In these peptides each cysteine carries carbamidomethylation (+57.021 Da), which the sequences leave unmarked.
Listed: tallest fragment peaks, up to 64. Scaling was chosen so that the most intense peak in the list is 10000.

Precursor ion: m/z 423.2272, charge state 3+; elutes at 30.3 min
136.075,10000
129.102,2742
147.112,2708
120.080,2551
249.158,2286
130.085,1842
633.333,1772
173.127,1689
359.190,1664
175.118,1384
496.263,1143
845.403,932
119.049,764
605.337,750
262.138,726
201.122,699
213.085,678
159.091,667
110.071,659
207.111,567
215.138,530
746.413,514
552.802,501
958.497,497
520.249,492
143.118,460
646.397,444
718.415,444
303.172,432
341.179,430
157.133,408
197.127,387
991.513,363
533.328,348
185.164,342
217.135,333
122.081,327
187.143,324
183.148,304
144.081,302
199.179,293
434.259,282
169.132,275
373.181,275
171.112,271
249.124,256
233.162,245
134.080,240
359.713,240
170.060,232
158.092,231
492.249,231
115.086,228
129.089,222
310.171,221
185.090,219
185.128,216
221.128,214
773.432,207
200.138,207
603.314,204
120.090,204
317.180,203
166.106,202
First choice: YITDRFLPDK - firm
Modified residues: none
Elemental formula: C59H90N14O17
Calculated mass: 1266.6608 Da
Matched intensity: 60%
Backbone bonds with an ion: 6 of 9
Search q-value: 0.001
Explained peaks: [(136.075, "Imm-Y"), (129.102, "y(1)-H2O"), (147.112, "y(1)"), (120.080, "Imm-F"), (249.158, "a(2)"), (130.085, "y(1)-NH3"), (359.190, "y(3)"), (496.263, "y(8)^2"), (262.138, "y(2)"), (213.085, "internal PD"), (215.138, "internal IT"), (552.802, "y(9)^2"), (520.249, "internal TDRF"), (341.179, "y(3)-H2O"), (197.127, "internal IT-H2O"), (991.513, "y(8)"), (187.143, "internal IT-CO"), (373.181, "internal TDR"), (310.171, "y(5)^2"), (185.090, "internal PD-CO")]

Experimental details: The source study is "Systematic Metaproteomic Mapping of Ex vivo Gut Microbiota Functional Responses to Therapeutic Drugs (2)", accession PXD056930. Sample details: organism: human gut metagenome; material: feces (ex vivo cultured gut microbiota). Protease for the digest: trypsin. Fragmentation was carried out by HCD, with Orbitrap Exploris 480 as the instrument.